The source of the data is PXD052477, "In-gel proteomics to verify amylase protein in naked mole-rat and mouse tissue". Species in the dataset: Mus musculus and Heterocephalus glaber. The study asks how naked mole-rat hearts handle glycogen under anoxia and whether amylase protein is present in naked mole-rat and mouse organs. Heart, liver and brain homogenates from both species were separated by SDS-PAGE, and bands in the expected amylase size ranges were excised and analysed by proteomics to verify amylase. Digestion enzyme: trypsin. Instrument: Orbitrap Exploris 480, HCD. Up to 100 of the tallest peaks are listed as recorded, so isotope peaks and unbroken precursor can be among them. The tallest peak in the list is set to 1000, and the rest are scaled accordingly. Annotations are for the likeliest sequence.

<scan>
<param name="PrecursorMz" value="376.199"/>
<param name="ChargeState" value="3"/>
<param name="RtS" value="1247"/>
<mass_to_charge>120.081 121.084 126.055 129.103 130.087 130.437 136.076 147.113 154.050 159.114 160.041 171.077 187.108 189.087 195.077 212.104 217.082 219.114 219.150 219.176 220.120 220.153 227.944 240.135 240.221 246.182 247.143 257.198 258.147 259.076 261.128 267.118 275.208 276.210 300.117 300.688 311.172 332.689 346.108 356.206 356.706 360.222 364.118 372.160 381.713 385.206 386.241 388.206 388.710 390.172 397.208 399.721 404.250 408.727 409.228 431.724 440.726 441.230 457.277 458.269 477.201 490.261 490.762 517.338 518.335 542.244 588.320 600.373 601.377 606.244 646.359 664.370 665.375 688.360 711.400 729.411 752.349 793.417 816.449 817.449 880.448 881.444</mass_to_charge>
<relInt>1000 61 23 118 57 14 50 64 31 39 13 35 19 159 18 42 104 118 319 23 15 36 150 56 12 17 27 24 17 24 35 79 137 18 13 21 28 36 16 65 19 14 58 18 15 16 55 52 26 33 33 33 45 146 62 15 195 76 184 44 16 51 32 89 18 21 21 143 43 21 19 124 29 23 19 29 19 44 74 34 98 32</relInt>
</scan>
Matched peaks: {"147.113": "y1 +K", "275.208": "y2 +K", "404.250": "y3 +E", "517.338": "y4 +L", "664.370": "y5 +M[Oxidation]", "332.689": "y5^2+", "793.417": "y6 +E", "397.208": "y6^2+", "880.448": "y7 +S", "440.726": "y7^2+", "490.261": "y8^2+ +V", "247.143": "b2 +FV", "129.103": "y1-H2O", "130.087": "y1-NH3", "257.198": "y2-H2O", "386.241": "y3-H2O", "600.373": "y5-CH4SO", "646.359": "y5-H2O", "300.688": "y5-CH4SO^2+", "729.411": "y6-CH4SO", "388.206": "y6-H2O^2+", "816.449": "y7-CH4SO", "408.727": "y7-CH4SO^2+", "431.724": "y7-H2O^2+", "219.150": "a2", "159.114": "internal VS-CO", "187.108": "internal VS", "189.087": "internal SE-CO", "217.082": "internal SE", "240.135": "internal EK-H2O", "258.147": "internal EK", "261.128": "internal M[Oxidation]L", "346.108": "internal SEM[Oxidation]-H2O", "364.118": "internal SEM[Oxidation]", "372.160": "internal EM[Oxidation]L-H2O", "390.172": "internal EM[Oxidation]L", "477.201": "internal SEM[Oxidation]L", "120.081": "F immonium", "121.084": "F immonium 13C", "220.153": "a2 13C", "276.210": "y2 13C", "388.710": "y6-H2O^2+ 13C", "409.228": "y7-CH4SO^2+ 13C", "441.230": "y7^2+ 13C", "490.762": "y8^2+ 13C", "601.377": "y5-CH4SO 13C", "665.375": "y5 13C", "817.449": "y7-CH4SO 13C", "881.444": "y7 13C"}
Ranked matches:
1. FVSEM[Oxidation]LEKK (prob. 0.99)
Modified residues: oxidation on M5
Elemental formula: C50H83N11O16S
Calculated mass: 1125.5740 Da
Intensity explained: 77%
Bond coverage: 8 of 8
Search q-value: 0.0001
Order not shown by the fragments: none